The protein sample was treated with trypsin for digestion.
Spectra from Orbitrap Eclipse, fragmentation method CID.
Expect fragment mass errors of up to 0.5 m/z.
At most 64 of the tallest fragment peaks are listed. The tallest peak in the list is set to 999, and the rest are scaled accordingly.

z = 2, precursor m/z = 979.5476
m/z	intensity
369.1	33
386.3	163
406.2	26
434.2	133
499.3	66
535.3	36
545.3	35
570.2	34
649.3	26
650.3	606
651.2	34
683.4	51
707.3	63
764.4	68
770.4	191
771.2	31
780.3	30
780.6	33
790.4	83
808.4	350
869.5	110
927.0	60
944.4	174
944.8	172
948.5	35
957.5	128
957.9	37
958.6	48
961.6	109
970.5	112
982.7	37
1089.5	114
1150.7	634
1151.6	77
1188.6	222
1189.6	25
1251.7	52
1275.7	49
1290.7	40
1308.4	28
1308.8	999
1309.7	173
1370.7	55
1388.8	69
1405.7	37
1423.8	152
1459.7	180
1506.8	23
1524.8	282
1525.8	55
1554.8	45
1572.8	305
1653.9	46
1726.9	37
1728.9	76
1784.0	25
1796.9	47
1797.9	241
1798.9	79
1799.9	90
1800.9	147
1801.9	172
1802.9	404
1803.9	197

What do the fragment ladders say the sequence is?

The neutral mass of the precursor (m/z 979.5476, 2+) is 1957.081 Da.

We read the y series from the C-terminus, starting from water plus a proton (19.018):
y? 386.3: +367.3 = unidentified residues
y? 499.3: +113.0 = L/I
y? 570.2: +70.9 = A
y? 683.4: +113.2 = L/I
y? 770.4: +87.0 = S
y? 869.5: +99.1 = V
y? 982.7: +113.2 = L/I
y? 1150.7: +168.0 = a gap consistent with A + P
y? 1251.7: +101.0 = T
y? 1308.8: +57.1 = G
y? 1423.8: +115.0 = D
y? 1524.8: +101.0 = T
Spacing between the final y ion and MH+: 433.3 = E with the terminal +304.21

Reading from the N-terminal end, the b series starts at a proton (1.007):
b1 434.2: +433.2 = E with the terminal +304.21
b2 535.3: +101.1 = T
b3 650.3: +115.0 = D
b4 707.3: +57.0 = G
b5 808.4: +101.1 = T
b? 1089.5: +281.1 = unidentified residues
b? 1188.6: +99.1 = V
b? 1275.7: +87.1 = S
b? 1388.8: +113.1 = L/I
b? 1459.7: +70.9 = A
b? 1572.8: +113.1 = L/I
b? 1726.9: +154.1 = a gap consistent with G + P
b? 1784.0: +57.1 = G
How far from the last b ion to MH+ minus water? 156.1 = R

These steps get as far as (tmtpro)-ETDGT[168.0 Da]LVSLAL[154.1 Da]GR, leaving the gaps open. Any L could be I.

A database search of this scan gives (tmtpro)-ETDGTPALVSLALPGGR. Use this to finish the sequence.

The gap of 168.0 is PA, calculated 168.090.
The gap of 154.1 is PG, calculated 154.074.
Peptide mass: 1957.080 Da (calculated).

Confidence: 99%
Assigned peaks: y4 = 386.3, y5 +L = 499.3, y6 +A = 570.2, y7 +L = 683.4, y8 +S = 770.4, y9 +V = 869.5, y10 +L = 982.7, y12 +PA = 1150.7, y13 +T = 1251.7, y14 +G = 1308.8, y15 +D = 1423.8, y16 +T = 1524.8, b1 +(tmtpro)-E = 434.2, b2 +T = 535.3, b3 +D = 650.3, b4 +G = 707.3, b5 +T = 808.4, b8 +PAL = 1089.5, b9 +V = 1188.6, b10 +S = 1275.7, b11 +L = 1388.8, b12 +A = 1459.7, b13 +L = 1572.8, b15 +PG = 1726.9, b16 +G = 1784.0, y4-17 = 369.1, y14-18 = 1290.7, y15-18 = 1405.7, y16-18 = 1506.8, b5-18 = 790.4, b11-18 = 1370.7, b13-18 = 1554.8, a1 = 406.2, a7 = 948.5, precursor-18(2+) = 970.5, b3 M+1 = 651.2, y12 M+1 = 1151.6, b9 M+1 = 1189.6, y14 M+1 = 1309.7, y16 M+1 = 1525.8